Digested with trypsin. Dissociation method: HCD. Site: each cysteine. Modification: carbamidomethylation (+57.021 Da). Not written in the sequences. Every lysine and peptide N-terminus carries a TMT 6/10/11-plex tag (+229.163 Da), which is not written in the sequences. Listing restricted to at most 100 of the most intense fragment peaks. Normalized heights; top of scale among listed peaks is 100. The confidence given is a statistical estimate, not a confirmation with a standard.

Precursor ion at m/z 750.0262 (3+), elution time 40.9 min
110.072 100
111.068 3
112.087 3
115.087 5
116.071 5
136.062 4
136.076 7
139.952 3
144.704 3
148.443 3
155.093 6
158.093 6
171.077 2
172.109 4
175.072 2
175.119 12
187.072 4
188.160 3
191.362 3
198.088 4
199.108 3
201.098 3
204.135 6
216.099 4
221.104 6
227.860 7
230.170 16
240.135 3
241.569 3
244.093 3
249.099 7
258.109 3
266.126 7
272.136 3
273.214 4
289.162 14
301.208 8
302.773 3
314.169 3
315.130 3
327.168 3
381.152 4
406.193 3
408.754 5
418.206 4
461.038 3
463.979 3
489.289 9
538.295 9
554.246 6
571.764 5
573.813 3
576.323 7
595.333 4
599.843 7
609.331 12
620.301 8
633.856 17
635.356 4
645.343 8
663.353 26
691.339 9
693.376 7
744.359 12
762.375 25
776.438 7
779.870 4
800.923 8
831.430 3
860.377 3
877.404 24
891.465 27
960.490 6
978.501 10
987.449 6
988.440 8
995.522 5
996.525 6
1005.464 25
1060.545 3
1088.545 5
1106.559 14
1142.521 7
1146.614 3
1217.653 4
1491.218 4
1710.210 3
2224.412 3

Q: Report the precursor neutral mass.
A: The m/z less the proton mass (1.00728), all multiplied by 3, is 2247.057 Da.

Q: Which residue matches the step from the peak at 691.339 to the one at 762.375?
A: The gap comes to 71.036. The residue that fits is alanine (A), residue mass 71.037.

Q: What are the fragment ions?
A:
175.119,y_1+
289.162,y_3+
418.206,y_4+
620.301,y_6+
691.339,y_7+
762.375,y_8+
877.404,y_9+
1005.464,y_10+
1142.521,y_11+
571.764,y_11++
301.208,b_1+
489.289,b_3+
576.323,b_4+
663.353,b_5+
776.438,b_6+
891.465,b_7+
978.501,b_8+
1106.559,b_9+
158.093,y_1-NH3+
272.136,y_3-NH3+
860.377,y_9-NH3+
987.449,y_10-H2O+
988.440,y_10-NH3+
645.343,b_5-H2O+
960.490,b_8-H2O+
1088.545,b_9-H2O+
273.214,a_1+
635.356,a_5+
744.359,p-NH3+++
175.072,int SS
187.072,int DA
198.088,int SQ-H2O
216.099,int SQ
244.093,int QD
258.109,int DAA
266.126,int QH
315.130,int QDA
381.152,int HQD
110.072,H immonium
112.087,R-NH3 immonium
230.170,intact tag

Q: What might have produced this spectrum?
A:
1) ATSSSLDSQHQDAATTEGGR | 99%

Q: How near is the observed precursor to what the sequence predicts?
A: The deviation from the calculated m/z of 750.0262 is +0.1 ppm.

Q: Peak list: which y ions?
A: y1, y3, y4, y6, y7, y8, y9, y10 and y11.

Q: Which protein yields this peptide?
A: Complex I assembly factor Egm, mitochondrial (Egm, Q5U117), residues 30 to 49.

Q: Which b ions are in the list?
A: b1, b3, b4, b5, b6, b7, b8 and b9.